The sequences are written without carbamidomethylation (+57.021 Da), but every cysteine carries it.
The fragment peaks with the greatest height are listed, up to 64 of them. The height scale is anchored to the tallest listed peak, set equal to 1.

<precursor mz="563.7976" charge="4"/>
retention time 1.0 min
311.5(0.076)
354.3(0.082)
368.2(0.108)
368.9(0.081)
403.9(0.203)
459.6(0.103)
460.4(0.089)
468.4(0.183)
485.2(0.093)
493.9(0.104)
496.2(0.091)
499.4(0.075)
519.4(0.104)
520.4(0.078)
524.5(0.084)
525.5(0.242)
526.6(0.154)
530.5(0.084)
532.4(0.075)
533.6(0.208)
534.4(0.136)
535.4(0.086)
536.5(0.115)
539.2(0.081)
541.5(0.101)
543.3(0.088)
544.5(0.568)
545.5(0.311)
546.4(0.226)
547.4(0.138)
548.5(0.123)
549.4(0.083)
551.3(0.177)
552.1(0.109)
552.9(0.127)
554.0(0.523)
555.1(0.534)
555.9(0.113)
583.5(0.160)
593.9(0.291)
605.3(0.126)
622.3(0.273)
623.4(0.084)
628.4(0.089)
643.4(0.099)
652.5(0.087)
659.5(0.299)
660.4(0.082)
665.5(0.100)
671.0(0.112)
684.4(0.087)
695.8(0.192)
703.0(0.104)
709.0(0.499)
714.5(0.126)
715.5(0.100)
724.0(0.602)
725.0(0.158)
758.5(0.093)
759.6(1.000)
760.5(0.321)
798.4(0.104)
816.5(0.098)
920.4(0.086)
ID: KLENHLAEMVTQANEQLKR, 0.99
PTMs: none
Error: -5.8 ppm
Matched intensity: 39%
Bonds covered: 8 of 18
Fragment annotation:
311.5(0.076) "b5++"
354.3(0.082) "?"
368.2(0.108) "?"
368.9(0.081) "?"
403.9(0.203) "b7++"
459.6(0.103) "?"
460.4(0.089) "?"
468.4(0.183) "b8++ or b4-NH3+"
485.2(0.093) "b4+"
493.9(0.104) "?"
496.2(0.091) "?"
499.4(0.075) "?"
519.4(0.104) "?"
520.4(0.078) "?"
524.5(0.084) "?"
525.5(0.242) "?"
526.6(0.154) "?"
530.5(0.084) "?"
532.4(0.075) "?"
533.6(0.208) "?"
534.4(0.136) "?"
535.4(0.086) "?"
536.5(0.115) "?"
539.2(0.081) "?"
541.5(0.101) "?"
543.3(0.088) "?"
544.5(0.568) "y4+ or y9++"
545.5(0.311) "?"
546.4(0.226) "?"
547.4(0.138) "?"
548.5(0.123) "?"
549.4(0.083) "?"
551.3(0.177) "?"
552.1(0.109) "?"
552.9(0.127) "?"
554.0(0.523) "?"
555.1(0.534) "?"
555.9(0.113) "?"
583.5(0.160) "b10++"
593.9(0.291) "y10++"
605.3(0.126) "b5-NH3+"
622.3(0.273) "b5+"
623.4(0.084) "b5+ M+1"
628.4(0.089) "?"
643.4(0.099) "?"
652.5(0.087) "?"
659.5(0.299) "y11++"
660.4(0.082) "?"
665.5(0.100) "?"
671.0(0.112) "?"
684.4(0.087) "?"
695.8(0.192) "?"
703.0(0.104) "?"
709.0(0.499) "y18+++"
714.5(0.126) "?"
715.5(0.100) "?"
724.0(0.602) "y12++"
725.0(0.158) "?"
758.5(0.093) "?"
759.6(1.000) "y13++"
760.5(0.321) "?"
798.4(0.104) "?"
816.5(0.098) "?"
920.4(0.086) "?"

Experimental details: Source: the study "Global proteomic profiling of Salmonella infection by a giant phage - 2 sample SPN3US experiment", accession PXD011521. Enzymatic digestion was performed using trypsin. The peptides were measured on LTQ Orbitrap Velos. Fragment tolerance: 0.5 m/z.